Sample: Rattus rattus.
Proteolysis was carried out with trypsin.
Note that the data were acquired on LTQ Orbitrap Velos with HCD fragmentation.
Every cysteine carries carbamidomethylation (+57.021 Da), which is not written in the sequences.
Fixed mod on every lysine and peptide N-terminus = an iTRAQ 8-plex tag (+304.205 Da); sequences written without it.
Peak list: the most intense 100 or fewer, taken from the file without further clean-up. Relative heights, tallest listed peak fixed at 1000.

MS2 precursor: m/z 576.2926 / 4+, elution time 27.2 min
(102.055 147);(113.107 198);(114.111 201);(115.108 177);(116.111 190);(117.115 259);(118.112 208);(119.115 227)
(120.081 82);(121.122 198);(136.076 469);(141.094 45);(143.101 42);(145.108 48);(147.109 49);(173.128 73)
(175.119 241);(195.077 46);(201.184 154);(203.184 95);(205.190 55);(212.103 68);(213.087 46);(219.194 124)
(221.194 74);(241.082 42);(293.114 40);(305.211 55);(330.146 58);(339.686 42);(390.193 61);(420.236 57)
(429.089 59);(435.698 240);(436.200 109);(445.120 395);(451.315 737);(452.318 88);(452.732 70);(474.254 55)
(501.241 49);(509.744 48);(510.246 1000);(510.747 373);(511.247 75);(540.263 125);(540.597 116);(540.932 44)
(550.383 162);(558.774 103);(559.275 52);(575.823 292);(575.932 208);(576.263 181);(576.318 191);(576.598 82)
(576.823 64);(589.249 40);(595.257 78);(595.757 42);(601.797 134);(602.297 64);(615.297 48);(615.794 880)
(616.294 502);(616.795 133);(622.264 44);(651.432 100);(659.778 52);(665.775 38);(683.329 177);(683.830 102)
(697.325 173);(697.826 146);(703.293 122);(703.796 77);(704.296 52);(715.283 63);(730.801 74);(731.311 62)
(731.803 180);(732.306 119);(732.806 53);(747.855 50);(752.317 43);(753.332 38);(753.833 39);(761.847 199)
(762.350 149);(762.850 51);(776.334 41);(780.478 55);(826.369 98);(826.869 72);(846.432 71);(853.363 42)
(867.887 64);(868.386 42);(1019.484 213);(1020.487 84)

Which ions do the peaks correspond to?
451.315 y1, 550.383 y2, 651.432 y3, 780.478 y4, 339.686 b3(2+), 452.732 b5(2+), 1019.484 b6, 510.246 b6(2+), 558.774 b7(2+), 615.794 b8(2+), 697.325 b9(2+), 761.847 b10(2+), 826.369 b11(2+), 501.241 b6-18(2+), 753.332 b10-17(2+), 867.887 b12-18(2+), 212.103 int(PN), 213.087 int(DP), 293.114 int(YE), 102.055 E immonium, 136.076 Y immonium, 305.211 whole tag, 113.107 tag reporter, 114.111 tag reporter, 115.108 tag reporter, 116.111 tag reporter, 117.115 tag reporter, 118.112 tag reporter, 119.115 tag reporter, 121.122 tag reporter, 452.318 y1+i, 510.747 b6(2+)+i, 511.247 b6(2+)+2i, 559.275 b7(2+)+i, 616.294 b8(2+)+i, 616.795 b8(2+)+2i, 697.826 b9(2+)+i, 753.833 b10-17(2+)+i, 762.350 b10(2+)+i, 762.850 b10(2+)+2i, 826.869 b11(2+)+i, 868.386 b12-18(2+)+i, 1020.487 b6+i

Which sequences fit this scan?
{"GCRPEDPNYEETVK": "99%"}

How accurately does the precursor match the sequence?
The m/z should be 576.2953 in theory, so the error is -4.7 ppm.

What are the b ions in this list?
b3, b5, b6, b7, b8, b9, b10 and b11.

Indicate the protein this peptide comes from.
TNF receptor-associated factor 6 (Traf6, B5DF45, Rattus norvegicus), residues 295 to 308.